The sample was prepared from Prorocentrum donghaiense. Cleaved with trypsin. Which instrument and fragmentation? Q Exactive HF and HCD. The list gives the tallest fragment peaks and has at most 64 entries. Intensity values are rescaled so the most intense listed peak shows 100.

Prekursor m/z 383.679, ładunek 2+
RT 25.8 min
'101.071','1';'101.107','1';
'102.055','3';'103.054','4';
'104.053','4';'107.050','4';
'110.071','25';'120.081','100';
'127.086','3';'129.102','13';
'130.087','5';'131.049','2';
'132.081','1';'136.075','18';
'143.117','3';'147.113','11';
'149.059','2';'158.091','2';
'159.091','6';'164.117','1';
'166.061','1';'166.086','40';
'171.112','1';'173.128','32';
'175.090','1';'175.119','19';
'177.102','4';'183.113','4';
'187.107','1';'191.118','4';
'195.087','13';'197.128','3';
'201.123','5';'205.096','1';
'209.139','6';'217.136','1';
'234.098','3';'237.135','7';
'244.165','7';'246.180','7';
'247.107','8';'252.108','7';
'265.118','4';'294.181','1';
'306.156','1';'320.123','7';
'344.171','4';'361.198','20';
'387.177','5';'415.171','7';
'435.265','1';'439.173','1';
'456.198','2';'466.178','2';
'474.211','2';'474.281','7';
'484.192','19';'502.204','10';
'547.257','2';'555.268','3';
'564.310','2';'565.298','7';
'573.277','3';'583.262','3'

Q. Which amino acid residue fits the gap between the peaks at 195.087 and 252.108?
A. The step is 57.021; glycine (G) has residue mass 57.021 and matches it.

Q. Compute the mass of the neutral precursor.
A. 765.343 Da, from (m/z − 1.00728) × 2.

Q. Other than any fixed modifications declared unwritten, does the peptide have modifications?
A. No, none.

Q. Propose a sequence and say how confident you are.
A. HGGYSVF
Match probability: 95%
Also possible: none found

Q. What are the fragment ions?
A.
* 110.071 = imm H
* 120.081 = imm F
* 136.075 = imm Y
* 166.086 = y1
* 187.107 = internal-SV
* 195.087 = b2
* 234.098 = b3-H2O
* 252.108 = b3
* 387.177 = a4
* 415.171 = b4
* 474.211 = a5
* 484.192 = b5-H2O
* 502.204 = b5
* 583.262 = b6-H2O

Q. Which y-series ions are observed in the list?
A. y1.

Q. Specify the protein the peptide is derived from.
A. ATP synthase subunit beta (PCOR1329_LOCUS64406, A0ABN9W8K3, Prorocentrum cordatum), residues 245 to 251 (shared; other genes: 1).

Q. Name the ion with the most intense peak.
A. The ion imm F accounts for m/z 120.081: the immonium ion of phenylalanine.

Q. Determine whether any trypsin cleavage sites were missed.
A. None present.